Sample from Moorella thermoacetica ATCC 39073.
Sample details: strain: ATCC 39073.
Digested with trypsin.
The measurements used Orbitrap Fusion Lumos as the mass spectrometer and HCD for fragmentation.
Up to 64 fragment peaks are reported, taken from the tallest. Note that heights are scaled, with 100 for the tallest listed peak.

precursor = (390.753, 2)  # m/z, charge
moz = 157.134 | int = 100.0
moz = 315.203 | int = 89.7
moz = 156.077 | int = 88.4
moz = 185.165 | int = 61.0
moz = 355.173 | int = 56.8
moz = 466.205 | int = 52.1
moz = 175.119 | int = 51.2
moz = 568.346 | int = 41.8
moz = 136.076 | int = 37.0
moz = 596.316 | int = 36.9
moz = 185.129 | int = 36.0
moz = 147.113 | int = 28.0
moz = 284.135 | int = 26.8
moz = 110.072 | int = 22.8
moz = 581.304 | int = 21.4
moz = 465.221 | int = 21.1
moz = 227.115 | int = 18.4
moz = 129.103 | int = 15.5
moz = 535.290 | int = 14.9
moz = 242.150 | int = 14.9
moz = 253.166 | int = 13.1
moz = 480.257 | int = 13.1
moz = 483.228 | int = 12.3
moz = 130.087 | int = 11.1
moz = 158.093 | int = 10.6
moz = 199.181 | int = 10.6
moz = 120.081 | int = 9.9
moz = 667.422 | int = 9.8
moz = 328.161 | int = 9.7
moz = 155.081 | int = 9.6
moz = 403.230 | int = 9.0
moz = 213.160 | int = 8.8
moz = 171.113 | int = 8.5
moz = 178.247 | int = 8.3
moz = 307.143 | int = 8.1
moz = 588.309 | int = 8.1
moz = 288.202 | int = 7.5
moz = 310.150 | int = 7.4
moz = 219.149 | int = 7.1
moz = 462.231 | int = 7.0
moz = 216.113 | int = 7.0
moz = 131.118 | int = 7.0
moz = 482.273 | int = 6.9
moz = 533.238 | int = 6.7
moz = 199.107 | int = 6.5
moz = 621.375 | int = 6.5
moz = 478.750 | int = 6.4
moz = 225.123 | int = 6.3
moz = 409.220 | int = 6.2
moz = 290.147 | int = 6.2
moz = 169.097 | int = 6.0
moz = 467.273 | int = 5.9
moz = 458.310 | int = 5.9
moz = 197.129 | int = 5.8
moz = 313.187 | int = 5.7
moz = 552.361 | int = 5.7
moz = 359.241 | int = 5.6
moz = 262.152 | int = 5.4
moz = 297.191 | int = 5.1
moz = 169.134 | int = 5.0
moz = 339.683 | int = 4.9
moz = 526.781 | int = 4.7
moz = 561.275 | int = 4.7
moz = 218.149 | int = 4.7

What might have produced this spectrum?
#1 LVGPVPAK: confident

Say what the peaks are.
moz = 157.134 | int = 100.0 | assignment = unknown
moz = 315.203 | int = 89.7 | assignment = y3
moz = 156.077 | int = 88.4 | assignment = unknown
moz = 185.165 | int = 61.0 | assignment = a2
moz = 355.173 | int = 56.8 | assignment = unknown
moz = 466.205 | int = 52.1 | assignment = unknown
moz = 175.119 | int = 51.2 | assignment = unknown
moz = 568.346 | int = 41.8 | assignment = y6
moz = 136.076 | int = 37.0 | assignment = unknown
moz = 596.316 | int = 36.9 | assignment = unknown
moz = 185.129 | int = 36.0 | assignment = unknown
moz = 147.113 | int = 28.0 | assignment = y1
moz = 284.135 | int = 26.8 | assignment = unknown
moz = 110.072 | int = 22.8 | assignment = unknown
moz = 581.304 | int = 21.4 | assignment = unknown
moz = 465.221 | int = 21.1 | assignment = unknown
moz = 227.115 | int = 18.4 | assignment = unknown
moz = 129.103 | int = 15.5 | assignment = y1-H2O
moz = 535.290 | int = 14.9 | assignment = unknown
moz = 242.150 | int = 14.9 | assignment = unknown
moz = 253.166 | int = 13.1 | assignment = unknown
moz = 480.257 | int = 13.1 | assignment = unknown
moz = 483.228 | int = 12.3 | assignment = unknown
moz = 130.087 | int = 11.1 | assignment = y1-NH3
moz = 158.093 | int = 10.6 | assignment = unknown
moz = 199.181 | int = 10.6 | assignment = unknown
moz = 120.081 | int = 9.9 | assignment = unknown
moz = 667.422 | int = 9.8 | assignment = unknown
moz = 328.161 | int = 9.7 | assignment = unknown
moz = 155.081 | int = 9.6 | assignment = unknown
moz = 403.230 | int = 9.0 | assignment = unknown
moz = 213.160 | int = 8.8 | assignment = b2
moz = 171.113 | int = 8.5 | assignment = unknown
moz = 178.247 | int = 8.3 | assignment = unknown
moz = 307.143 | int = 8.1 | assignment = unknown
moz = 588.309 | int = 8.1 | assignment = unknown
moz = 288.202 | int = 7.5 | assignment = unknown
moz = 310.150 | int = 7.4 | assignment = unknown
moz = 219.149 | int = 7.1 | assignment = unknown
moz = 462.231 | int = 7.0 | assignment = unknown
moz = 216.113 | int = 7.0 | assignment = unknown
moz = 131.118 | int = 7.0 | assignment = unknown
moz = 482.273 | int = 6.9 | assignment = unknown
moz = 533.238 | int = 6.7 | assignment = unknown
moz = 199.107 | int = 6.5 | assignment = unknown
moz = 621.375 | int = 6.5 | assignment = unknown
moz = 478.750 | int = 6.4 | assignment = unknown
moz = 225.123 | int = 6.3 | assignment = unknown
moz = 409.220 | int = 6.2 | assignment = unknown
moz = 290.147 | int = 6.2 | assignment = unknown
moz = 169.097 | int = 6.0 | assignment = unknown
moz = 467.273 | int = 5.9 | assignment = unknown
moz = 458.310 | int = 5.9 | assignment = unknown
moz = 197.129 | int = 5.8 | assignment = unknown
moz = 313.187 | int = 5.7 | assignment = unknown
moz = 552.361 | int = 5.7 | assignment = unknown
moz = 359.241 | int = 5.6 | assignment = unknown
moz = 262.152 | int = 5.4 | assignment = unknown
moz = 297.191 | int = 5.1 | assignment = y3-H2O
moz = 169.134 | int = 5.0 | assignment = unknown
moz = 339.683 | int = 4.9 | assignment = unknown
moz = 526.781 | int = 4.7 | assignment = unknown
moz = 561.275 | int = 4.7 | assignment = unknown
moz = 218.149 | int = 4.7 | assignment = y2